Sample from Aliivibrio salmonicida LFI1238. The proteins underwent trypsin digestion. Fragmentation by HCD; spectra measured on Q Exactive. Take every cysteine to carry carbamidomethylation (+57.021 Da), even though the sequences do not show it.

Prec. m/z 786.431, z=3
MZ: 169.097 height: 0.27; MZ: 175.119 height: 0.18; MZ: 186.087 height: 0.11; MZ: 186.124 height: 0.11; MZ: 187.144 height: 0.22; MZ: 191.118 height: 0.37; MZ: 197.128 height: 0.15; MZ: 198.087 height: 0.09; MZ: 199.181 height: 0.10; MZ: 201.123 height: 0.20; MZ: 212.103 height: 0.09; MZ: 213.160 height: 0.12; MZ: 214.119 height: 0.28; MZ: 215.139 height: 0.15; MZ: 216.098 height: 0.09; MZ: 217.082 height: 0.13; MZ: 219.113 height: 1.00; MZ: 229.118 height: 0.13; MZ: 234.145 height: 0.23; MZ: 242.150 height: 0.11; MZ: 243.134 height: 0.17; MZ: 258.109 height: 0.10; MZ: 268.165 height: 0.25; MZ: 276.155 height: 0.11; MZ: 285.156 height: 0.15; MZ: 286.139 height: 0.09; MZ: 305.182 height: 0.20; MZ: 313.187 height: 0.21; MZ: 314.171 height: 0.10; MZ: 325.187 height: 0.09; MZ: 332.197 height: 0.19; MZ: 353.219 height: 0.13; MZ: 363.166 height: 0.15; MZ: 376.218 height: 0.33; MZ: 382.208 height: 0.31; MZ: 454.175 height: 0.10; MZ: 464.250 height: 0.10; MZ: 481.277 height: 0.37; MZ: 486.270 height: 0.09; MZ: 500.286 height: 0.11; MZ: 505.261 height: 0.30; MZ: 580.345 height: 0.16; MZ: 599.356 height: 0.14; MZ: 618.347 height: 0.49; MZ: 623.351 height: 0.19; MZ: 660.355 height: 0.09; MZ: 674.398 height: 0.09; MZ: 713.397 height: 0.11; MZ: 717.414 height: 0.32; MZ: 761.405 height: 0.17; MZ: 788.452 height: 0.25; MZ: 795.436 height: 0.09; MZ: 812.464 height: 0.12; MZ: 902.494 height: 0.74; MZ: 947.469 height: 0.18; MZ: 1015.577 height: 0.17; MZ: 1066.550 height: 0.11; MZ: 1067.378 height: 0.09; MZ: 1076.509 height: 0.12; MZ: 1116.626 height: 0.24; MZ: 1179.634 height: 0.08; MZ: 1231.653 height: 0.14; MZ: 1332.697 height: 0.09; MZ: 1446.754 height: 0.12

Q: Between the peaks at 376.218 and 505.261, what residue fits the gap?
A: Gap of 129.043 observed, consistent with residue mass 129.043 for glutamate (E).

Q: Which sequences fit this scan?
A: {"FALPAVNVVNTDTINAVLEAASK": "almost certain"}

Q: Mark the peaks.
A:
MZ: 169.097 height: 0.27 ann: int(PA); MZ: 175.119 height: 0.18 ann: none; MZ: 186.087 height: 0.11 ann: int(NA); MZ: 186.124 height: 0.11 ann: int(VN-CO); MZ: 187.144 height: 0.22 ann: int(TI-CO); MZ: 191.118 height: 0.37 ann: a2; MZ: 197.128 height: 0.15 ann: int(TI-H2O); MZ: 198.087 height: 0.09 ann: int(NT-H2O); MZ: 199.181 height: 0.10 ann: none; MZ: 201.123 height: 0.20 ann: none; MZ: 212.103 height: 0.09 ann: none; MZ: 213.160 height: 0.12 ann: int(VL); MZ: 214.119 height: 0.28 ann: int(VN); MZ: 215.139 height: 0.15 ann: int(TI); MZ: 216.098 height: 0.09 ann: int(NT); MZ: 217.082 height: 0.13 ann: int(TD); MZ: 219.113 height: 1.00 ann: b2; MZ: 229.118 height: 0.13 ann: none; MZ: 234.145 height: 0.23 ann: y2; MZ: 242.150 height: 0.11 ann: none; MZ: 243.134 height: 0.17 ann: int(LE); MZ: 258.109 height: 0.10 ann: none; MZ: 268.165 height: 0.25 ann: int(PAV); MZ: 276.155 height: 0.11 ann: none; MZ: 285.156 height: 0.15 ann: int(AVN); MZ: 286.139 height: 0.09 ann: none; MZ: 305.182 height: 0.20 ann: y3; MZ: 313.187 height: 0.21 ann: int(VNV); MZ: 314.171 height: 0.10 ann: int(LEA); MZ: 325.187 height: 0.09 ann: none; MZ: 332.197 height: 0.19 ann: b3; MZ: 353.219 height: 0.13 ann: int(ALPA); MZ: 363.166 height: 0.15 ann: none; MZ: 376.218 height: 0.33 ann: y4; MZ: 382.208 height: 0.31 ann: int(PAVN); MZ: 454.175 height: 0.10 ann: none; MZ: 464.250 height: 0.10 ann: none; MZ: 481.277 height: 0.37 ann: int(PAVNV); MZ: 486.270 height: 0.09 ann: none; MZ: 500.286 height: 0.11 ann: b5; MZ: 505.261 height: 0.30 ann: y5; MZ: 580.345 height: 0.16 ann: int(PAVNVV); MZ: 599.356 height: 0.14 ann: b6; MZ: 618.347 height: 0.49 ann: y6; MZ: 623.351 height: 0.19 ann: none; MZ: 660.355 height: 0.09 ann: none; MZ: 674.398 height: 0.09 ann: none; MZ: 713.397 height: 0.11 ann: b7; MZ: 717.414 height: 0.32 ann: y7; MZ: 761.405 height: 0.17 ann: none; MZ: 788.452 height: 0.25 ann: y8; MZ: 795.436 height: 0.09 ann: b8-NH3; MZ: 812.464 height: 0.12 ann: b8; MZ: 902.494 height: 0.74 ann: y9; MZ: 947.469 height: 0.18 ann: none; MZ: 1015.577 height: 0.17 ann: y10; MZ: 1066.550 height: 0.11 ann: none; MZ: 1067.378 height: 0.09 ann: none; MZ: 1076.509 height: 0.12 ann: none; MZ: 1116.626 height: 0.24 ann: y11; MZ: 1179.634 height: 0.08 ann: none; MZ: 1231.653 height: 0.14 ann: y12; MZ: 1332.697 height: 0.09 ann: y13; MZ: 1446.754 height: 0.12 ann: y14